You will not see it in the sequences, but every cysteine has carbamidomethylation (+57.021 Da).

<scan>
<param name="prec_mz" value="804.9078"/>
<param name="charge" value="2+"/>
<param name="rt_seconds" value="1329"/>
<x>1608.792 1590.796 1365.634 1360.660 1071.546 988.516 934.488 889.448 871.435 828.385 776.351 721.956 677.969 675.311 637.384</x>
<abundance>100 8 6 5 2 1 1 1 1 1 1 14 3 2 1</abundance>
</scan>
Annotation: precursor = 1608.792, b12 = 1365.634, y12 = 1360.660, y9 = 1071.546, b6 = 675.311, y8 = 934.488, b8-H2O = 871.435, b7 = 776.351, b8 = 889.448, b9 = 988.516
Match: TFSTTHTIVFDDPK (fairly confident, 90%)
Modified residues: none
Molecular formula: C73H109N17O24
Share of listed intensity explained: 81%
Backbone bonds with an ion: 7 of 13
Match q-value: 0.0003

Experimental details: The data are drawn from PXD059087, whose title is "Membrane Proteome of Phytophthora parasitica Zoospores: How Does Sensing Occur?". Sample species: Phytophthora nicotianae. Recorded for this sample: material: zoospore flagella membrane fraction; time: zoospore stage; medium: V8 liquid medium, then 2% water agar for 7 days, zoospores released in water; extract: membrane-enriched (Mem-PER), SDS-PAGE gel band in-gel tryptic digest. Protease for the digest: trypsin. Spectrometer: timsTOF Pro.